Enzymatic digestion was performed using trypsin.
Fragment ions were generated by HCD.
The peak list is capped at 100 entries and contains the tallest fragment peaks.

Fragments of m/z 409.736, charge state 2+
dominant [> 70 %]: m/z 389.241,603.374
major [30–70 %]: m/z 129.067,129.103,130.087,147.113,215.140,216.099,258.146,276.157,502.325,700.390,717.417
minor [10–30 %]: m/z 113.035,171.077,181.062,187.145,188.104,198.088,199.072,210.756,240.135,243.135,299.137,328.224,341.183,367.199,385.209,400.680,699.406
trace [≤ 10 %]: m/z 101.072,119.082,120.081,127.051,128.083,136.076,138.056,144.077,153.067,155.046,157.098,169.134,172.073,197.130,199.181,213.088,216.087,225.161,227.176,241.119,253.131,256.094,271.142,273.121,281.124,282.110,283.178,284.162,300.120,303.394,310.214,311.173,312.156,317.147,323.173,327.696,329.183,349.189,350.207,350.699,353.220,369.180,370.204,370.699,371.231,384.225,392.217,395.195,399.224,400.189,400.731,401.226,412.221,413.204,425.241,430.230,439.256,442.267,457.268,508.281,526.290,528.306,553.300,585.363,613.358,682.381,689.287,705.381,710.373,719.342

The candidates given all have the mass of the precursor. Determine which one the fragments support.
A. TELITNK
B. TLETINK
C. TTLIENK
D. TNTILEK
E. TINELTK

Answer D: TNTILEK.

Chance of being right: 99%
Ion assignments: y3 389.241, y5 603.374, y1 147.113, b2 216.099, y2 276.157, y2-H2O 258.146, y6-NH3 700.390, y1-H2O 129.103, y6 717.417, y4 502.325, int(TI) 215.140, y1-NH3 130.087, b2-NH3 199.072, int(TI-CO) 187.145, b3-H2O 299.137, int(LE) 243.135, b2-H2O 198.088, y6-H2O 699.406, a2 188.104, int(TIL) 328.224, int(NTI) 329.183, b3 317.147, int(IL) 227.176, int(NTI-H2O) 311.173, int(TI-H2O) 197.130, int(TILE) 457.268, y5-H2O 585.363, b4-H2O 412.221, parent-H2O^2 400.731, b3-NH3 300.120, y6-H2O^2 350.207, y6-NH3^2 350.699, int(NTIL) 442.267, int(IL-CO) 199.181, b5-NH3 526.290, b4-NH3 413.204, int(TIL-H2O) 310.214, parent-NH3^2 401.226, y3-H2O 371.231, b4 430.230